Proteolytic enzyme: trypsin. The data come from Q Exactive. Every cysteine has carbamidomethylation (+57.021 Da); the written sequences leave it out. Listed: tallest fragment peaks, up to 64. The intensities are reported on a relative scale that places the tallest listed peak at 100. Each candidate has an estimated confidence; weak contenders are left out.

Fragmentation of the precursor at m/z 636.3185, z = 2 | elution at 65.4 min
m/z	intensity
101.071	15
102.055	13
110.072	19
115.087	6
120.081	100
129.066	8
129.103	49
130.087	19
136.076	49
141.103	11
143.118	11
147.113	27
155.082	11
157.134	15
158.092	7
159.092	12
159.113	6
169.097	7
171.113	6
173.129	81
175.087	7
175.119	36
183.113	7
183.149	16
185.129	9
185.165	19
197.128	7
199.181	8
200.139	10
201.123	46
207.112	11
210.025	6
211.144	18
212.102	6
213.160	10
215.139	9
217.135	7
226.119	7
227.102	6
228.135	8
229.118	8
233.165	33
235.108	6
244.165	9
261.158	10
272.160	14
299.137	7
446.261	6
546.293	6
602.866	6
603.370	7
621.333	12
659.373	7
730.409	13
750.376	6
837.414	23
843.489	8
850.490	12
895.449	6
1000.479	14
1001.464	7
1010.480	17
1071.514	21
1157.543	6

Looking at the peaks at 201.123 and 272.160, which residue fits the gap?
A difference of 71.037 is observed; it matches alanine (A), residue mass 71.037.

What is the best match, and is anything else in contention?
1. SIAYSEFLADR	99%

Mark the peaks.
  102.055 Imm-E
  120.081 Imm-F
  136.076 Imm-Y
  157.134 int IA-CO
  158.092 y1-NH3+
  173.129 a2+
  175.119 y1+
  183.113 b2-H2O+
  185.129 int IA
  201.123 b2+
  207.112 int AY-CO
  233.165 int FL-CO
  235.108 int AY
  244.165 a3+
  261.158 int FL
  272.160 b3+
  621.333 y5+
  750.376 y6+
  837.414 y7+
  1000.479 y8+
  1071.514 y9+

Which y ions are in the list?
y1, y5, y6, y7, y8 and y9.

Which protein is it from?
Uncharacterized protein (PANT1444_LOCUS1965, A0A7S0H7G4), residues 125 to 135.

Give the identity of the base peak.
The peak at m/z 120.081 is the ion Imm-F, which here means the immonium ion of phenylalanine.

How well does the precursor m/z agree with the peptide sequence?
The calculated m/z is 636.3170, so the error is +2.4 ppm.